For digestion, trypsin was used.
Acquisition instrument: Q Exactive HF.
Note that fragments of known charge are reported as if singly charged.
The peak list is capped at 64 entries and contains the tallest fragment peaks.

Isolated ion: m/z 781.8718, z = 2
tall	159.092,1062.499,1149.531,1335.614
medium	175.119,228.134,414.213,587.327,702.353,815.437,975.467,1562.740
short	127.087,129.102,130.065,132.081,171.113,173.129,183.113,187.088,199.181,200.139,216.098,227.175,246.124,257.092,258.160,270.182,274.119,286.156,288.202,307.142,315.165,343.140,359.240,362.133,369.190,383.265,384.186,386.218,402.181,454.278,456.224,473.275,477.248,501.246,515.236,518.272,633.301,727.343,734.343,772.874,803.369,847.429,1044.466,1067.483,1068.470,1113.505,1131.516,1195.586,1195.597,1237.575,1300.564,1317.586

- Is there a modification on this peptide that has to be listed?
  Yes. To report: carbamidomethylation on C7.

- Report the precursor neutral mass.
  1561.729 Da. Working: subtract the proton mass 1.00728 from the m/z, then multiply by 2.

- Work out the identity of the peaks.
  159.092 Imm-W
171.113 internal-AV
175.119 y1
200.139 a3
228.134 b3
246.124 internal-WS-CO
258.160 internal-VW-CO
274.119 internal-WS
286.156 internal-VW
288.202 y2
359.240 y3
386.218 a4
414.213 b4
501.246 b5
587.327 y5
702.353 y6
772.874 precursor-H2O 2+
815.437 y7
975.467 y8
1062.499 y9
1131.516 y10-H2O
1149.531 y10
1335.614 y11
1562.740 precursor

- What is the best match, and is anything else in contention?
  GAVWSSC[Carbamidomethyl]LDNNALR (99%)

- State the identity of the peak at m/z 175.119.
  Assignment for m/z 175.119: y1, i.e. the last residue (R), charge 1+.

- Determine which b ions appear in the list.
  b3, b4 and b5.

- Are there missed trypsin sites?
  None.